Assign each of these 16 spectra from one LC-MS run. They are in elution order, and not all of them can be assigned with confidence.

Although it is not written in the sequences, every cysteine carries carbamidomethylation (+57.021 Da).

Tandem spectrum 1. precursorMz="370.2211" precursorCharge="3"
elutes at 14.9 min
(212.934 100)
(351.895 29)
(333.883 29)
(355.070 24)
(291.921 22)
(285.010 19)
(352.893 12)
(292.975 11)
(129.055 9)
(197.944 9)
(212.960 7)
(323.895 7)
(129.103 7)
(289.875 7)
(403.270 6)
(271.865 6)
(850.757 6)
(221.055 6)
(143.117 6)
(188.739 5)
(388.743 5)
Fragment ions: -
Best candidate: no reliable match

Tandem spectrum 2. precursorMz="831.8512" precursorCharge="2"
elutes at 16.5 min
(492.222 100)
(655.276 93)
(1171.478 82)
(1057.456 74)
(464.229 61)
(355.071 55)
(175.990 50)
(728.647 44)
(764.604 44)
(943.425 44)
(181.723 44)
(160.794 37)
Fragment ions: 1057.456 y9 | 1171.478 y10 | 492.222 b5
Best candidate: [-17.0265]-QGSVHNNMSNSYGER
Reliability: 30%
Other candidates: anything else [70%]

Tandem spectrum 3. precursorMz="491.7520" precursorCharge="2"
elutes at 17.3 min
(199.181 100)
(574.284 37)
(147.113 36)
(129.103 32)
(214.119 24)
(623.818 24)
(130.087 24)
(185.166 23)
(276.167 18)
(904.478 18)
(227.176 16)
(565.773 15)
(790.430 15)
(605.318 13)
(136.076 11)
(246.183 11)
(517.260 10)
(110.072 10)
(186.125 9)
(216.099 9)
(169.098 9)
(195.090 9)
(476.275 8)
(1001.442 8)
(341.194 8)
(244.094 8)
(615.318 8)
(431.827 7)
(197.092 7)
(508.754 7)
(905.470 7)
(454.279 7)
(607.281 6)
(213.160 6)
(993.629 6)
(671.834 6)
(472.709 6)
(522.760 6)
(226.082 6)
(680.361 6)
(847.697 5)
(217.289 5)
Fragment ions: -
Best candidate: unidentified

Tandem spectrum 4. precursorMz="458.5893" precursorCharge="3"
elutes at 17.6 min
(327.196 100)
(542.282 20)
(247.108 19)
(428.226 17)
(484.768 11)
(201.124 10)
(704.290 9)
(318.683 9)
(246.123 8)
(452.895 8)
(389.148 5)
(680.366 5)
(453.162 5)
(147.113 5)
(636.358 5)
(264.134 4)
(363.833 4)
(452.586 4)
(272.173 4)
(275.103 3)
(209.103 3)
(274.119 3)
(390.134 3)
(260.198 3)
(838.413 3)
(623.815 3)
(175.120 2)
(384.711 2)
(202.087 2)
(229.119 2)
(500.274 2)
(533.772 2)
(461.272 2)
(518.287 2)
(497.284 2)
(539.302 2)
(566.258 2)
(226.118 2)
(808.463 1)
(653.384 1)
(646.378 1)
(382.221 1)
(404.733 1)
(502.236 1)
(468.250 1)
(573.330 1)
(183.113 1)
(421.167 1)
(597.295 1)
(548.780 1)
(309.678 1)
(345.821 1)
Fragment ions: 147.113 y1 | 260.198 y2 | 518.287 y4 | 646.378 y5 | 573.330 y9^2 | 229.119 b2 | 500.274 y4-H2O | 468.250 b4-H2O | 597.295 b5-H2O | 548.780 b9-H2O^2 | 201.124 a2 | 452.586 prec-H2O^3
Best candidate: EVKEEIKEEIK
Reliability: 70%
Other candidates: anything else [30%]

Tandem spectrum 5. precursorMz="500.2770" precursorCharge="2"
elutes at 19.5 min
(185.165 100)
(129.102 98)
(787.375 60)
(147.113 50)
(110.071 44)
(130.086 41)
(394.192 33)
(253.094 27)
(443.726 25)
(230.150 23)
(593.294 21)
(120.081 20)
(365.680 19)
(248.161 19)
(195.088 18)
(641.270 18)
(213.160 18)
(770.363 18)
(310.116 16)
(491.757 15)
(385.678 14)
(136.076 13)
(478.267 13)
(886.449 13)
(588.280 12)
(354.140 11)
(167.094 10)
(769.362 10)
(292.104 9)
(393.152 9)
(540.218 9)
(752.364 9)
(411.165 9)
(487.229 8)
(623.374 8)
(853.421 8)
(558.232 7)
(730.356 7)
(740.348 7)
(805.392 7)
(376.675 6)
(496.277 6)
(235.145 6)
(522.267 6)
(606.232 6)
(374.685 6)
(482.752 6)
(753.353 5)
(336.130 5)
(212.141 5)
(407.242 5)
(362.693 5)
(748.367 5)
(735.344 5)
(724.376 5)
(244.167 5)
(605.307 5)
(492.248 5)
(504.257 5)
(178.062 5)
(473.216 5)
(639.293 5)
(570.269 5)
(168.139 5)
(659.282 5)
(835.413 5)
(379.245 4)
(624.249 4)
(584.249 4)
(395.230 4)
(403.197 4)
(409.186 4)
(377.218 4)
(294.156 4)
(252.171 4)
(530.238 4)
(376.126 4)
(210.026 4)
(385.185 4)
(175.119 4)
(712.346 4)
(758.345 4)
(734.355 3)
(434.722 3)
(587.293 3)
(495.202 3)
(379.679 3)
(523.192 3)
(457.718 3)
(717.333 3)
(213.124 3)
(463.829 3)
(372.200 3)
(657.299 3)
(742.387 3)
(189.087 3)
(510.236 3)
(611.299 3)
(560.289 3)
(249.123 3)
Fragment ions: -
Best candidate: unassigned

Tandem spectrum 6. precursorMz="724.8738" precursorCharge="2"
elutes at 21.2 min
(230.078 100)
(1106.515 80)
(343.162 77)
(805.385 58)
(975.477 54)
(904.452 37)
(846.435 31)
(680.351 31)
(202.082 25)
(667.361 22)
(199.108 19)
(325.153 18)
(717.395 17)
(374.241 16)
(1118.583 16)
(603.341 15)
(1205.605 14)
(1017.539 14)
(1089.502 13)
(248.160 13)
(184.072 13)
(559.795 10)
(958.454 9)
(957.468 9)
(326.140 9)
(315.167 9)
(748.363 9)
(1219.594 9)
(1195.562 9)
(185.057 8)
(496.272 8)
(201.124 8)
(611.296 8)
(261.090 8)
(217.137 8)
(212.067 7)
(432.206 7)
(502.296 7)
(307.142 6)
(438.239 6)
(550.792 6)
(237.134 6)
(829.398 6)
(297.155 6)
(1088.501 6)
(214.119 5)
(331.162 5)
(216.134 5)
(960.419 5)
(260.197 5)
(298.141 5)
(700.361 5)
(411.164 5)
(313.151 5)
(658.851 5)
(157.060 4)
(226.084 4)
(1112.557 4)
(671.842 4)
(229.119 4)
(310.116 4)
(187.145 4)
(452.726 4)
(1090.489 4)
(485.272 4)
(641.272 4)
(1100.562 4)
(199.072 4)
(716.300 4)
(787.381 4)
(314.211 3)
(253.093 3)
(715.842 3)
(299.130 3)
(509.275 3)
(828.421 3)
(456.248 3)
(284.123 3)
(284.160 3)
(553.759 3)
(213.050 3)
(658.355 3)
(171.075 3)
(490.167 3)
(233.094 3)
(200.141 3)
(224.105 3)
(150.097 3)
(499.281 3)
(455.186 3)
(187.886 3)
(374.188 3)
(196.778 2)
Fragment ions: 717.395 y6 | 846.435 y7 | 667.361 y11^2 | 230.078 b2 | 343.162 b3 | 700.361 y6-NH3 | 828.421 y7-H2O | 658.355 y11-H2O^2 | 658.851 y11-NH3^2 | 212.067 b2-H2O | 213.050 b2-NH3 | 325.153 b3-H2O | 202.082 a2 | 315.167 a3 | 456.248 internal IENV
Best candidate: DNIFIENVESLR
Reliability: 80%
Other candidates: anything else [20%]
Probably mixed in: NDIMEENTQNLK (2+, m/z 724.84): 260.197 y2 | 374.241 y3 | 502.296 y4 | 975.477 y8 | 1106.515 y9 | 1219.594 y10

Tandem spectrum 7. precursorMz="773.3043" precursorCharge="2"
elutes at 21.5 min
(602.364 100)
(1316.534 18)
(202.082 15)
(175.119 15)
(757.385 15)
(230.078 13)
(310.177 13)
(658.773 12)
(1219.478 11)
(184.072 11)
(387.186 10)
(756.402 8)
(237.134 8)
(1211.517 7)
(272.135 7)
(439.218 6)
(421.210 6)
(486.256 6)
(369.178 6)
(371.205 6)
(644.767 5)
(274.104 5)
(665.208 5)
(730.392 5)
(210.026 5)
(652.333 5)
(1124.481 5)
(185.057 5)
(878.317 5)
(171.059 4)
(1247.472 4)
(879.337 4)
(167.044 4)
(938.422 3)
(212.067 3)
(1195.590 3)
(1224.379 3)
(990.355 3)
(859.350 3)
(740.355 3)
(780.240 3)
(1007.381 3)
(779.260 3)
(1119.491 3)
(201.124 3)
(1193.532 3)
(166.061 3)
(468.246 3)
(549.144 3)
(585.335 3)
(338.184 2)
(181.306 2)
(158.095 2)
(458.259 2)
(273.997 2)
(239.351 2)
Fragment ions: -
Best candidate: no peptide assigned

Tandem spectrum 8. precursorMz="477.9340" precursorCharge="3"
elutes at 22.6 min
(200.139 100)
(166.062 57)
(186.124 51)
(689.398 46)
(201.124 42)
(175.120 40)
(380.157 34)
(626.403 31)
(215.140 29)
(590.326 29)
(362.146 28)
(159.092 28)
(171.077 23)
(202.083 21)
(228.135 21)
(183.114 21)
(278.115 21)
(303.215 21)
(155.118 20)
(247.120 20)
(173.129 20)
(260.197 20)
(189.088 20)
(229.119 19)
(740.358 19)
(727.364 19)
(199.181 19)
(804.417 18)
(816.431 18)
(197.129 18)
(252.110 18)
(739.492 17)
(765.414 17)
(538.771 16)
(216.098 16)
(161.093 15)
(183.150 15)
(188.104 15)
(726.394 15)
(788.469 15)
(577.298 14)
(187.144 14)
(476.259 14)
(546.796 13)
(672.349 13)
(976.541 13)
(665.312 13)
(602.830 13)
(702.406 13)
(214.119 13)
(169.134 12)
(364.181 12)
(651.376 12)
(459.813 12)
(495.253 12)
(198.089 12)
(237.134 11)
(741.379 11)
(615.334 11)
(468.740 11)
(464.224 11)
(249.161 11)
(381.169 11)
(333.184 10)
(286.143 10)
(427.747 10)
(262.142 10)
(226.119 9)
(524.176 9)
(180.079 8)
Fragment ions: 590.326 y5 | 689.398 y6 | 788.469 y7 | 976.541 y9 | 602.830 y11^2 | 228.135 b2 | 200.139 a2
Best candidate: NILDSTVVSNNKK
Reliability: 75%
Other candidates: anything else [25%]

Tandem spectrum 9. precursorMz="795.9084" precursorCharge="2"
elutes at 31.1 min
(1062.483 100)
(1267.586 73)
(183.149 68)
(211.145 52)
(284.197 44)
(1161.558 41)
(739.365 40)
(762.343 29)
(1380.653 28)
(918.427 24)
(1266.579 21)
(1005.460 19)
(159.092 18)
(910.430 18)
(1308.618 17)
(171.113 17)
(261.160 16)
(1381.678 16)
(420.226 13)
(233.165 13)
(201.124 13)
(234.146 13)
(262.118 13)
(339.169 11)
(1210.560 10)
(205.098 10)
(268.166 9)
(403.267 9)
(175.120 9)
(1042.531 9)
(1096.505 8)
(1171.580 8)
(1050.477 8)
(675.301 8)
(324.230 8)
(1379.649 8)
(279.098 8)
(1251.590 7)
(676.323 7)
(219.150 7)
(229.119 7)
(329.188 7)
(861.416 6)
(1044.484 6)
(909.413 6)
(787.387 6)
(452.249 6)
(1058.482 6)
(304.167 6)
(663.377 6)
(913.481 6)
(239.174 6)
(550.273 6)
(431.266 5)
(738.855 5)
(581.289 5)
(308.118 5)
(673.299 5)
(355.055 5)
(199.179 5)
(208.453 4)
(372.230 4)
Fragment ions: -
Best candidate: unidentified

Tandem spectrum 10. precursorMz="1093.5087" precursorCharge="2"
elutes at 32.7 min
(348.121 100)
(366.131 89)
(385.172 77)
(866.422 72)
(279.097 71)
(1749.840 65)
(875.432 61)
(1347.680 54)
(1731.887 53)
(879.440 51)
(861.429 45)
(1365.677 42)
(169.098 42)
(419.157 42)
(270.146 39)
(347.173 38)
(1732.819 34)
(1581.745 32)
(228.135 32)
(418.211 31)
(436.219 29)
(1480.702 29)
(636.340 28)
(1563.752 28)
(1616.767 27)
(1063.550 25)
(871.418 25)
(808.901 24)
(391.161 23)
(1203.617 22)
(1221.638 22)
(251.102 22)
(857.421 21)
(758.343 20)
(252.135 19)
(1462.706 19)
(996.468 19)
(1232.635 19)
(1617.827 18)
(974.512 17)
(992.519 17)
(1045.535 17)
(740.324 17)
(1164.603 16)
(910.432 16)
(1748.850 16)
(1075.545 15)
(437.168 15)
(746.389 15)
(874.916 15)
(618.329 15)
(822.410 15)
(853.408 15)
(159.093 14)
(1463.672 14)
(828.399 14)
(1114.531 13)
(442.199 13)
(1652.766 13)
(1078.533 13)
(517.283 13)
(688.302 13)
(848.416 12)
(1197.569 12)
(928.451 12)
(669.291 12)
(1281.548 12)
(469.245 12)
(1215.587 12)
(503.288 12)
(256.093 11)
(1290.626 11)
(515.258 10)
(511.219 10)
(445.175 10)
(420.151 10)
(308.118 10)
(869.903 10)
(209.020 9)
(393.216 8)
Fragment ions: -
Best candidate: no reliable match

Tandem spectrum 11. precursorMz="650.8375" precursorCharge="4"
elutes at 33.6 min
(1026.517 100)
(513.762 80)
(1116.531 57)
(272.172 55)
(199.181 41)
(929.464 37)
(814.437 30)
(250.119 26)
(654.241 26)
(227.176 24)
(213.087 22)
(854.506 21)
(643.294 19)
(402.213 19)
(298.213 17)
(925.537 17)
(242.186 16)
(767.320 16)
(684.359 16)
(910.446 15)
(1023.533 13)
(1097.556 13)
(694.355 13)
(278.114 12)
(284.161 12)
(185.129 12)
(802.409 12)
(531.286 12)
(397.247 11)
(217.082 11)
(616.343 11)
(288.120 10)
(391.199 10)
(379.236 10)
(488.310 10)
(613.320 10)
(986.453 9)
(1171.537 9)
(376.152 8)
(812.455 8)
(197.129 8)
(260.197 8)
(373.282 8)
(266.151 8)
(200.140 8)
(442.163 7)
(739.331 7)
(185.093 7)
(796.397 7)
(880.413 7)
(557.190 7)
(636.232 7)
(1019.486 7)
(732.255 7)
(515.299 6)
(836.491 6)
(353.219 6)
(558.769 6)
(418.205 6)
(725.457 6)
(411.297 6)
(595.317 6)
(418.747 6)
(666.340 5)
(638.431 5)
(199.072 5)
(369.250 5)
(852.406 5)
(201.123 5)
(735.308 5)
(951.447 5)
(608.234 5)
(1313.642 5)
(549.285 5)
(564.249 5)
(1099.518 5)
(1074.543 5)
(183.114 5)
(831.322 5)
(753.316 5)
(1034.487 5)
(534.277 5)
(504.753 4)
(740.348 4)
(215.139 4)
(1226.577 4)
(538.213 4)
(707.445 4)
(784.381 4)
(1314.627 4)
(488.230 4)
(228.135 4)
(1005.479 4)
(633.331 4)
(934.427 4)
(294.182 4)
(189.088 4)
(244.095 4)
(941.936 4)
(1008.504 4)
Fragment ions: -
Best candidate: not identified

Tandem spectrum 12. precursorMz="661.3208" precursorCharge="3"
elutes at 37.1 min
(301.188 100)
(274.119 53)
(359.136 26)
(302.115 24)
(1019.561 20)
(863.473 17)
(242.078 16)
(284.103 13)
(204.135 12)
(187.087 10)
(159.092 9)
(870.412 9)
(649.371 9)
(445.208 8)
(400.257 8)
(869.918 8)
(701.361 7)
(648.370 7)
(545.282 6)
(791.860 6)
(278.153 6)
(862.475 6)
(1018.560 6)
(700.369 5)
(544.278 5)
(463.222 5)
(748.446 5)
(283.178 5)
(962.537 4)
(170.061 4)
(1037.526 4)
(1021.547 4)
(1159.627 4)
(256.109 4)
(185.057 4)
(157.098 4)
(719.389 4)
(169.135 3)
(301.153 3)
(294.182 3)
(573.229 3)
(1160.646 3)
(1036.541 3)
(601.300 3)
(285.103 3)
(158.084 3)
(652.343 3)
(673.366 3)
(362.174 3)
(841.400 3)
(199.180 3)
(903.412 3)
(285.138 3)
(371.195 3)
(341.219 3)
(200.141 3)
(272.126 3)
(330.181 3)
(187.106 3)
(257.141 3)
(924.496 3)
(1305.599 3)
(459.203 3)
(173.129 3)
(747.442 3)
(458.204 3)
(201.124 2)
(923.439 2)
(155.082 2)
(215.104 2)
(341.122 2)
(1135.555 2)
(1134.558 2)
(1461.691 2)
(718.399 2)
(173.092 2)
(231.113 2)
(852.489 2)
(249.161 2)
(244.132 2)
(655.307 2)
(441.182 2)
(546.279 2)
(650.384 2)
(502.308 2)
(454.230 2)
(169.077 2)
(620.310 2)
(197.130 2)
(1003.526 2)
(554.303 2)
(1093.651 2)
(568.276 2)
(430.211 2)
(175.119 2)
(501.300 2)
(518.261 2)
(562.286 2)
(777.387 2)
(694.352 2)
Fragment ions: -
Best candidate: no peptide assigned
Some peaks fit a peptide that may have been co-isolated: DWGVDVFTVPGK (2+, m/z 660.34): 204.135 y2 | 301.188 y3 | 302.115 b2 | 359.136 b3 | 400.257 y4 | 458.204 b4 | 501.300 y5 | 573.229 b5 | 648.370 y6 | 747.442 y7 | 1018.560 y10

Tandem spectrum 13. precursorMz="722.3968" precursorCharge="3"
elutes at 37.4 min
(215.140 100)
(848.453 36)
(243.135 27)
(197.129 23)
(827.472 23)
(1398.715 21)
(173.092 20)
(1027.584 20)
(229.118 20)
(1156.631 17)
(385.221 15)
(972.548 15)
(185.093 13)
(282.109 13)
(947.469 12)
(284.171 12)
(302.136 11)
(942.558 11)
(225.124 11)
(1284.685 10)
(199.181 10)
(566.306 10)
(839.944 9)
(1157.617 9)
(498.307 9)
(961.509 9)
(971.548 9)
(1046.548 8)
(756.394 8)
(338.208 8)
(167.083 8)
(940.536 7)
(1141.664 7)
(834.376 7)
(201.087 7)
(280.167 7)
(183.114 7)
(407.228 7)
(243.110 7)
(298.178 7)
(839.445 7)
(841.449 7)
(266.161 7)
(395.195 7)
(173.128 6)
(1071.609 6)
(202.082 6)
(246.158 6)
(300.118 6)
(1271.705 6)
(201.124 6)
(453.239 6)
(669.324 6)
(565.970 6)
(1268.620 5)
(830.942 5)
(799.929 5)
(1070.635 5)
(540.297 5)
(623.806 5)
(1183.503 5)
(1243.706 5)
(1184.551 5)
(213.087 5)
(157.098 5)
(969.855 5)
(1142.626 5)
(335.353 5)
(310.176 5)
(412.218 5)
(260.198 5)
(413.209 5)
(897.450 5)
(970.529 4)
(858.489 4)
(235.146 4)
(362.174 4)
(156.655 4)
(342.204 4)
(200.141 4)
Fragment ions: -
Best candidate: no confident match

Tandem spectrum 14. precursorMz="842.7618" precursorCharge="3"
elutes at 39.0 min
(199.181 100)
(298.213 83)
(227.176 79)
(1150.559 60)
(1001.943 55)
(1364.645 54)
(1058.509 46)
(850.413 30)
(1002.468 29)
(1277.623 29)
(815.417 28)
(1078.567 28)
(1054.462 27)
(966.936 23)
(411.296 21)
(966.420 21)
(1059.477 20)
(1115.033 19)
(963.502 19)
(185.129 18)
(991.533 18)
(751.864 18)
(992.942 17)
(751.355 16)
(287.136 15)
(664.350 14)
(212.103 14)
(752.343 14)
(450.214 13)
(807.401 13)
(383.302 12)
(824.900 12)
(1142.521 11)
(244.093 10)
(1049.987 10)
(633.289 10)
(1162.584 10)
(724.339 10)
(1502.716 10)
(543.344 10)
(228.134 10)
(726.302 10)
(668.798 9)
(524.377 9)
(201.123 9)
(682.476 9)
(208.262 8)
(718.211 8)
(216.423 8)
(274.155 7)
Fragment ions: -
Best candidate: not identified

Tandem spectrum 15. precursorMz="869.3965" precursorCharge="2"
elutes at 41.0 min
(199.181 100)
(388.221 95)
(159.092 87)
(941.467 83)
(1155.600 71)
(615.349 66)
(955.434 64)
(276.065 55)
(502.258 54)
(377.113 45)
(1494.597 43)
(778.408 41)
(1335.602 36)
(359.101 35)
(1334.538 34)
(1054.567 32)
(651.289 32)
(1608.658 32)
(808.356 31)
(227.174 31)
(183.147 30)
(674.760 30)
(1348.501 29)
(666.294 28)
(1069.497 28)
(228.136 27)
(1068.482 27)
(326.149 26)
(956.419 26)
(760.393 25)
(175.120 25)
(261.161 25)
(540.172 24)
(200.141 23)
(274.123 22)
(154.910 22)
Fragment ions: -
Best candidate: no peptide assigned

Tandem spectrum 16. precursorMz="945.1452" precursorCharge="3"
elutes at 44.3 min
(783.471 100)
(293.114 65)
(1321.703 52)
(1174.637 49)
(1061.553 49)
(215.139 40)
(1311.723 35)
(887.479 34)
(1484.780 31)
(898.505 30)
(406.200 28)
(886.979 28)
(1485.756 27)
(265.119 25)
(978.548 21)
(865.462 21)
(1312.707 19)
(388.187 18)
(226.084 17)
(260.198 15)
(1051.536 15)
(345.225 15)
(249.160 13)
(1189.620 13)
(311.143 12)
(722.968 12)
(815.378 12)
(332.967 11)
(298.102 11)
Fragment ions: 260.198 y2 | 865.462 y7 | 978.548 y8 | 1311.723 y11 | 886.979 y15^2 | 215.139 b2 | 887.479 y15^2 13C
Best candidate: TLENCNTLDPNHLGYLISEEFILK
Reliability: 90%
Intensity explained: 24%
Probably mixed in: EYIYFLYDPELVGIR (2+, m/z 945.49): 293.114 b2 | 345.225 y3 | 406.200 b3 | 783.471 y7 | 1484.780 y12

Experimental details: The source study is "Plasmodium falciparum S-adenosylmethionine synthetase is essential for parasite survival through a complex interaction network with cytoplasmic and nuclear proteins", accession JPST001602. Experimental condition: organism: Plasmodium falciparum; strain: NF54; extract: streptavidin pull-down of biotinylated proteins; method: nanoLC-MS/MS Orbitrap Exploris 480 DDA positive mode. Enzyme: trypsin. Tandem mass spectra were obtained by HCD.